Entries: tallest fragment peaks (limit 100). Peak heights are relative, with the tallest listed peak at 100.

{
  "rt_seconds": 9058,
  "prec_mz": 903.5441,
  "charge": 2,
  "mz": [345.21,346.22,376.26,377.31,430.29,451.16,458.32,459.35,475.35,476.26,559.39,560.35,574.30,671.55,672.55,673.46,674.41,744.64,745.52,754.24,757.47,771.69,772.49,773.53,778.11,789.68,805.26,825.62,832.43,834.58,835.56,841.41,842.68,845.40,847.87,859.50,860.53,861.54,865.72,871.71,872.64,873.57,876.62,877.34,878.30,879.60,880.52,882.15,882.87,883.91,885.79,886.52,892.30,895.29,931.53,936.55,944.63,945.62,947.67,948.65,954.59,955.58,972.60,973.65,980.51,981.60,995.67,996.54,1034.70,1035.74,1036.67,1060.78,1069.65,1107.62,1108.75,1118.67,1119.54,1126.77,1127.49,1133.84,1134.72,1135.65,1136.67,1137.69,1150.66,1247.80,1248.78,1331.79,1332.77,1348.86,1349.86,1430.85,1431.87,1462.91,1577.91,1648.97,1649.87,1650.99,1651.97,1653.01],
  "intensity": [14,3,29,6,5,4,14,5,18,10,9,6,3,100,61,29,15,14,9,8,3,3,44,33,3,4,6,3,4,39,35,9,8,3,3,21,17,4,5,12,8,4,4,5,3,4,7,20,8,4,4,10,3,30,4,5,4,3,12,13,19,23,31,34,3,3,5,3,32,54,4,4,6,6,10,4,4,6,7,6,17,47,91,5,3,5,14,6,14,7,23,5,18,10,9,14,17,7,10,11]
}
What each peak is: 376.26 y1 +K(tmt), 475.35 y2 +V, 671.55 y4 +PV, 834.58 y5 +Y, 947.67 y6 +L, 1034.70 y7 +S, 1133.84 y8 +V, 1247.80 y9 +N, 1348.86 y10 +T, 345.21 b1 +(tmt)-D, 458.32 b2 +I, 559.39 b3 +T, 673.46 b4 +N, 772.49 b5 +V, 859.50 b6 +S, 972.60 b7 +L, 1135.65 b8 +Y, 1430.85 b11 +PVV, 841.41 b6-H2O, 954.59 b7-H2O, 955.58 b7-NH3, 1118.67 b8-NH3, 430.29 a2, 944.63 a7, 377.31 y1 isotope, 459.35 b2 isotope, 674.41 b4 isotope
Match: (tmt)-DITNVSLYPVVK(tmt) (99%)
Formula: C78[13C]8H142N16[15N]2O23 | Monoisotopic mass: 1805.0704 Da | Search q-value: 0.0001 | Protein: Shugoshin 1 (SGO1, Q5FBB7) | Protein positions: 443-454 | Observed mass: 1805.074 Da

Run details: The sample analysed here came from Homo sapiens. Conditions of this sample: run type: fraction series; strain: Jurkat; material: cells; health: T-cell acute lymphoblastic leukemia cell line; time: 4 hours; tmt channels: vehicle (DMSO) x3, ALV1 1 µM, ALV2 1 µM; fraction: 8. The proteins had been digested by trypsin. MS2 spectra: CID, acquired on Orbitrap Fusion Lumos. Expect fragment mass errors of up to 0.5 m/z.